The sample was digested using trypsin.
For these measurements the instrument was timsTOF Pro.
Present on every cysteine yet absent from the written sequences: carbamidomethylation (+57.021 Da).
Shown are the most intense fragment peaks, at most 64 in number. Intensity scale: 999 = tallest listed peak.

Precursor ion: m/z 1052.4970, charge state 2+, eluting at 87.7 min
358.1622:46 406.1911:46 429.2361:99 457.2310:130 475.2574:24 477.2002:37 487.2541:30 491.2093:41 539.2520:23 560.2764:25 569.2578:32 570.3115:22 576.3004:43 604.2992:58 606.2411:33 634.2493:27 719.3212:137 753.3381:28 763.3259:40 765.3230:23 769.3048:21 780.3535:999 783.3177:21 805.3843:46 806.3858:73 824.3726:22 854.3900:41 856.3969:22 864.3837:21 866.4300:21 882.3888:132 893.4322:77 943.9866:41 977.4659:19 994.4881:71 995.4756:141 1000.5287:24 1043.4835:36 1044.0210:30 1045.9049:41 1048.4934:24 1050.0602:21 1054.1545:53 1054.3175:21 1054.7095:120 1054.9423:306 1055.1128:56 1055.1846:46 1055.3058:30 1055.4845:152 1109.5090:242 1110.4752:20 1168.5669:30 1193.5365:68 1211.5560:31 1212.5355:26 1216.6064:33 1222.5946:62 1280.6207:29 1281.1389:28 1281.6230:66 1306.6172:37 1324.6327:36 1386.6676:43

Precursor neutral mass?
Computed: 2102.979 Da. Method: (m/z − 1.00728) × 2.

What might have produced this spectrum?
IEDVFDYIDTIPNYDSGK
Confidence in the match: very high
Other contenders: -

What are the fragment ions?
{"358.1622": "b3", "406.1911": "y4", "429.2361": "a4", "457.2310": "b4", "477.2002": "DVFD internal", "539.2520": "FDYI internal", "569.2578": "y5", "576.3004": "a5", "604.2992": "b5", "634.2493": "PNYDSG internal", "719.3212": "b6", "763.3259": "y7-NH3", "780.3535": "y7", "824.3726": "y14 2+", "854.3900": "a7", "864.3837": "b7-H2O", "882.3888": "b7", "893.4322": "y8", "977.4659": "b8-H2O", "994.4881": "y9", "995.4756": "b8", "1043.4835": "precursor-H2O 2+", "1109.5090": "y10", "1193.5365": "b10-H2O", "1211.5560": "b10", "1222.5946": "y11", "1306.6172": "b11-H2O", "1324.6327": "b11"}